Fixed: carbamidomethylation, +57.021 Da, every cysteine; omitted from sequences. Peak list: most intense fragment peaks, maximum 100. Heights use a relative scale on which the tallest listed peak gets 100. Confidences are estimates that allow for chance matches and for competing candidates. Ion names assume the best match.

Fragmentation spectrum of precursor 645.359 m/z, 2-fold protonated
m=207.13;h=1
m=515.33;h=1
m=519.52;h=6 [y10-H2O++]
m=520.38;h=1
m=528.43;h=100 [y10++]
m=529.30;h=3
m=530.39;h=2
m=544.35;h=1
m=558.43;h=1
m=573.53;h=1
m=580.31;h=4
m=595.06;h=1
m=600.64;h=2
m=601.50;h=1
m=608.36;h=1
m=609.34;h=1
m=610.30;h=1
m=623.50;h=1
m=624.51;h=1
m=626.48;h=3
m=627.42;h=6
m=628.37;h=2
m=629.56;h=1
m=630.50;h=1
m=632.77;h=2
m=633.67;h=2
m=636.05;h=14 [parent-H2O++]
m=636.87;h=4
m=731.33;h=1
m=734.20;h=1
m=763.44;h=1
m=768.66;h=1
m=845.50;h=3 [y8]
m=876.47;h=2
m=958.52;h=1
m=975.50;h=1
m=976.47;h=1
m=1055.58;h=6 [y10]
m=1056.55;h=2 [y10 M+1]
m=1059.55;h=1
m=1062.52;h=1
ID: SFPLNTDVGVLK - confident
Formula: C59H96N14O18
Explained intensity: 69%
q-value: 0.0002

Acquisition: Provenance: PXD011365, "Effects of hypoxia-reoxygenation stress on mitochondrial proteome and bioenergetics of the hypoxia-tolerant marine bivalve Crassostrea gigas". The sample derives from Magallana gigas. Sample details: material: gill mitochondria; extract: phosphoprotein-enriched mitochondrial proteins. Digestion protease: trypsin. Fragment masses are of low resolution, good to about 0.5 m/z.